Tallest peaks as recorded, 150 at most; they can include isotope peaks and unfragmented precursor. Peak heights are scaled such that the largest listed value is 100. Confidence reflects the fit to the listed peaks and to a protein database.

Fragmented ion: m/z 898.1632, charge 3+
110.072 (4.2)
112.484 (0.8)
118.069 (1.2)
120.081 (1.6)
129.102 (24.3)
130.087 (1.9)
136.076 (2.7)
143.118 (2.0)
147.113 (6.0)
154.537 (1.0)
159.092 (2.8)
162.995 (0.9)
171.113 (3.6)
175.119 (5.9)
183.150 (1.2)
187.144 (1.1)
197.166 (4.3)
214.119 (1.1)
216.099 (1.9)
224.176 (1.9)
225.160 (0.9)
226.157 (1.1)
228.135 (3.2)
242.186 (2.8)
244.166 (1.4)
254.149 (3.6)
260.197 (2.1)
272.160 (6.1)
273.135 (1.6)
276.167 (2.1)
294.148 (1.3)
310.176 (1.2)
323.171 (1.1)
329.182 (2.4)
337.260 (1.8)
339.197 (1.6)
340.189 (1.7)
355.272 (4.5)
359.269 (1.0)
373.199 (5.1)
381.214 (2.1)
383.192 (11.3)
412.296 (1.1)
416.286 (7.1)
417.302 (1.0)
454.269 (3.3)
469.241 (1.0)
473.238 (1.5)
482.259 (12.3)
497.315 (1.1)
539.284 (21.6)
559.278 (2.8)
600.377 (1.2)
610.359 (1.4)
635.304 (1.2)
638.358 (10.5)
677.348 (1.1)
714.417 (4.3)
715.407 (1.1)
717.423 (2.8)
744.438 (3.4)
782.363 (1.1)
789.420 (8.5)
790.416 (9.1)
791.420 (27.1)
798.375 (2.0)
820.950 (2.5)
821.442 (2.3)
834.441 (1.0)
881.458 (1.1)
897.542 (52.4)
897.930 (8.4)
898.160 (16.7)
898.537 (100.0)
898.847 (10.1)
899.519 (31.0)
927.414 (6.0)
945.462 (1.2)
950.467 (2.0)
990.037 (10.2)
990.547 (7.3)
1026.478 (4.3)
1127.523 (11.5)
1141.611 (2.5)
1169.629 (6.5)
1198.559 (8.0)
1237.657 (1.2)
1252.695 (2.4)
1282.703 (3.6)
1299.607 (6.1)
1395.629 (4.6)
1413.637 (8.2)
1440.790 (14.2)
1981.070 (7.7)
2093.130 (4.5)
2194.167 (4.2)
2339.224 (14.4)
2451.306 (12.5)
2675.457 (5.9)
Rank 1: unidentified

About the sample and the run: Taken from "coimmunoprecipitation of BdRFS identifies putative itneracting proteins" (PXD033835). The sample comes from Brachypodium distachyon. The sample: material: leaf; health: healthy; extract: co-immunoprecipitation eluate, in-gel trypsin digest. Peptides were produced with trypsin as the protease. Note that the instrument was Q Exactive HF. Fragment peaks have been charge-reduced to 1+ wherever their charge could be determined.